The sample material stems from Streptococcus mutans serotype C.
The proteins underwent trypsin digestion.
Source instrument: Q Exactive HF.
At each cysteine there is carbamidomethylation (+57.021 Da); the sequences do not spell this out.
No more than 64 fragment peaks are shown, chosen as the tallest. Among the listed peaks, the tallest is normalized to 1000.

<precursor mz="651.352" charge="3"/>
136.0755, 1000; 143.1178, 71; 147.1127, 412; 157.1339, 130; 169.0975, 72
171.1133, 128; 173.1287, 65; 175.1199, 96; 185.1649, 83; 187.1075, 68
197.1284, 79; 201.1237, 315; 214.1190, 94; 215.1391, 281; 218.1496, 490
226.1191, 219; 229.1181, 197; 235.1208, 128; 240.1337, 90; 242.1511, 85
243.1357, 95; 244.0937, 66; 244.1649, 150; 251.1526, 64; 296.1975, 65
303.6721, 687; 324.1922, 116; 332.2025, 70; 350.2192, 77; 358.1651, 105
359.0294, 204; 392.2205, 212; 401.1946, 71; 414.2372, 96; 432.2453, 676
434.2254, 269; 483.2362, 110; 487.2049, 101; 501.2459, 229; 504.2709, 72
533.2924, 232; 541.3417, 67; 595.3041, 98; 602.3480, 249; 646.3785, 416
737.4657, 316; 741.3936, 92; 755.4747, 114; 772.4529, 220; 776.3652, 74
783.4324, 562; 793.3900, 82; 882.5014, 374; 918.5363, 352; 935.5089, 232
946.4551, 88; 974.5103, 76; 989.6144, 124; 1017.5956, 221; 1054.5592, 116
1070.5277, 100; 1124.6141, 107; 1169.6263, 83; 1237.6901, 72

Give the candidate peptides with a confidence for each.
VNKEDLEEIVHLVSEAK
Probability correct: 99%
Close rivals: nothing close

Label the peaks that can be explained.
783.43 = y7, 218.15 = y2, 646.38 = y6, 147.11 = y1, 882.50 = y8, 201.12 = y2-17, 434.23 = y4, 533.29 = y5, 392.22 = y7^2+, 1124.61 = y10, 487.20 = int(EDLE), 1070.53 = b9, 214.12 = b2, 741.39 = y13^2+, 350.22 = int(IVH)
Likely co-fragmented peptide: RVVVSLTYVYGIGLPTSK, charge 3, m/z 651.38; its peaks: 432.25 = y4, 541.34 = b5, 602.35 = y6, 755.47 = b7, 772.45 = y8, 918.54 = b8, 1237.69 = b11